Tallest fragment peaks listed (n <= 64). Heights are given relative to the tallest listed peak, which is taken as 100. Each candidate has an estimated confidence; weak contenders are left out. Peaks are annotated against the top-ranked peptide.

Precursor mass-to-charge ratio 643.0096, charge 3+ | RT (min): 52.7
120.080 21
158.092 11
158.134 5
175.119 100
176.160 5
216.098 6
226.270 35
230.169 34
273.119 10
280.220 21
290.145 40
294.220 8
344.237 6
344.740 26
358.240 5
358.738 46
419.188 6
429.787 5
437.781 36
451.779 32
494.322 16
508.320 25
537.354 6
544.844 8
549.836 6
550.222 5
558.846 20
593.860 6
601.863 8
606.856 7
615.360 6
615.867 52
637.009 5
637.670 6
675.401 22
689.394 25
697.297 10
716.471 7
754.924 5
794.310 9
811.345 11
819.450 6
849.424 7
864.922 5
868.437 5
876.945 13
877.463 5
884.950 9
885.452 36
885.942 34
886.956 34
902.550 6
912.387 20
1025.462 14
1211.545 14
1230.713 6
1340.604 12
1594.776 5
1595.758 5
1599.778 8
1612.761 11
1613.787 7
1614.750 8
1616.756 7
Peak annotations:
175.12	y1
615.87	b6++
358.74	b2++
290.15	y2
230.17	whole tag
451.78	b3++
689.39	b7++
508.32	b4++
120.08	immonium F
912.39	y7
558.85	b5++
1211.55	y9
1025.46	y8
876.95	b10++
1340.60	y10
811.35	y6
158.09	y1-NH3
273.12	y2-NH3
697.30	y5
794.31	y6-NH3
294.22	b1++
716.47	b2
606.86	b6-H2O++
819.45	b9++
419.19	y3
216.10	internal TN
1230.71	b6
902.55	b3
549.84	b5-H2O++
637.01	prec-H2O+++
550.22	y4
754.92	b8++
868.44	b10-NH3++
Match: [+229.1629]-K[+229.1629]EWLTNFMEDR
Certainty: firm, 99%
Modified residues: a TMT 6/10/11-plex tag on the N-terminus and a TMT 6/10/11-plex tag on K1; Formula: C81[13C]8H137N19[15N]2O24S; Theoretical neutral mass: 1926.0075 Da; Share of listed intensity explained: 60%; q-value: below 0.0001

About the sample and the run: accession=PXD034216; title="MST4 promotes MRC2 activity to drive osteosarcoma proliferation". This sample is of Homo sapiens origin. Conditions of this sample: strain: SaOS-2; material: osteosarcoma cells; tmt mix: MST4 overexpression and empty vector control, three replicates each. The peptides come from proteins digested with trypsin. Tandem mass spectra were obtained on Orbitrap Fusion by means of HCD fragmentation.